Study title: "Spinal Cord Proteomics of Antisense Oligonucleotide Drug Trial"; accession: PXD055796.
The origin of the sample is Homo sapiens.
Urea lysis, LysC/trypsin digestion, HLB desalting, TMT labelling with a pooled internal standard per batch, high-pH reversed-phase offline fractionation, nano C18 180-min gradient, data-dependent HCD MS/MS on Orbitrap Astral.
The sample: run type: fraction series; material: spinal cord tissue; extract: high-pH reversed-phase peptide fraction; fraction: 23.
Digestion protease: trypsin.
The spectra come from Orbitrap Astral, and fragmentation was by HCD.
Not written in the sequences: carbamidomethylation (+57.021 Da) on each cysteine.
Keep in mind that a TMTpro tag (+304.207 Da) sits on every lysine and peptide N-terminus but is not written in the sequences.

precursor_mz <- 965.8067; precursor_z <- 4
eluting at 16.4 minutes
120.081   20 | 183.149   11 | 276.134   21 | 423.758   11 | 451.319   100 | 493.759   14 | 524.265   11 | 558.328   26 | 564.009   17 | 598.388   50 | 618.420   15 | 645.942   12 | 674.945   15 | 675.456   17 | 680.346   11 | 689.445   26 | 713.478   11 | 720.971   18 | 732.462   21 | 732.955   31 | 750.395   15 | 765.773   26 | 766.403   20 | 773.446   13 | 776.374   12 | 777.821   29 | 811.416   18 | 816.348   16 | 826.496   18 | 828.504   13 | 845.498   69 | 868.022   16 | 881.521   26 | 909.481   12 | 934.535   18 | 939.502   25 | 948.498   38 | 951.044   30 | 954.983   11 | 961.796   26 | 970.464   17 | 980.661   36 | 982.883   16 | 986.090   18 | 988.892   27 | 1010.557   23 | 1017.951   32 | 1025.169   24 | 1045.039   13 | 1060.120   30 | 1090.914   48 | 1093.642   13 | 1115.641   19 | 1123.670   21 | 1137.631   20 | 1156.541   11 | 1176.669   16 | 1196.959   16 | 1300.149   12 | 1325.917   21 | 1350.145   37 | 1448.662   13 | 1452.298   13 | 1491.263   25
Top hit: TIVAINKDPEAPIFQVADYGIVADLFK
Conf.: fairly high
Mods: only the fixed ones | Formula: C162[13C]21H290N34[15N]6O49 | Calculated mass: 3859.1957 Da | Bond coverage: 10 of 26 | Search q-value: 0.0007 | Observed mass: 3859.198 Da | Order not shown by the fragments: T1-V3, I5-K7, P9-E10, A11-I13, F14-Q15, V16-A23, D24-L25
Marked peaks:
y1 451.32
y2 598.39
y4 826.50
b3 618.42
b4 689.45
b7++ 674.95
b8++ 732.46
b10++ 845.50
b13++ 986.09
b15++ 1123.67
imm. F 120.08